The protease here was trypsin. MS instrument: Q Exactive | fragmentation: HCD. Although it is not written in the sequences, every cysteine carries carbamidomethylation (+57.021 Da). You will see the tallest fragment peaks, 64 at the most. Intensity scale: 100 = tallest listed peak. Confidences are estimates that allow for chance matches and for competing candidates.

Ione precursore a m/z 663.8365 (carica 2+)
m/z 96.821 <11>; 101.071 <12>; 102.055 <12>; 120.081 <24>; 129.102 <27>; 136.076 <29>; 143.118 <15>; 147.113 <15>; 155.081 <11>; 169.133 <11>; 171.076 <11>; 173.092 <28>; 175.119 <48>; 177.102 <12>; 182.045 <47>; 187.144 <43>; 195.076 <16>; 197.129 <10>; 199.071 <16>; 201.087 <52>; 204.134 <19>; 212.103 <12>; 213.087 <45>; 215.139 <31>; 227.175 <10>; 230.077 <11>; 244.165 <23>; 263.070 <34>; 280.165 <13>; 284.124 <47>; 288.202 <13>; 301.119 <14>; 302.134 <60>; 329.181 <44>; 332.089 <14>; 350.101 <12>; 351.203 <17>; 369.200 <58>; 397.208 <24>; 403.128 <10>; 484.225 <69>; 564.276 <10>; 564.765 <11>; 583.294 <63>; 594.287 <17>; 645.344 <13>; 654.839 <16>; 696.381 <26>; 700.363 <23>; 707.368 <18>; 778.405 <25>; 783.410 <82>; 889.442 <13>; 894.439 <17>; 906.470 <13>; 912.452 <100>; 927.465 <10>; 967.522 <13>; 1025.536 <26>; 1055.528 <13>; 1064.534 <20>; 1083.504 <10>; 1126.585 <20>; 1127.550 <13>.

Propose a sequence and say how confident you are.
AETIESLVN[+0.9840]GHR 99%

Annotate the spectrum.
102.06: E immonium, 173.09: a2, 175.12: y1, 187.14: internal TI-CO, 197.13: internal TI-H2O, 201.09: b2, 215.14: internal TI, 284.12: b3-H2O, 302.13: b3, 369.20: y3, 397.21: b4-H2O, 484.23: y4, 583.29: y5, 696.38: y6, 783.41: y7, 894.44: y8-H2O, 912.45: y8, 1025.54: y9, 1126.59: y10

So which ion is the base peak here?
The peak at m/z 912.452 is assigned to y8, which represents the last 8 residues (ESLVNGHR), charge 1+.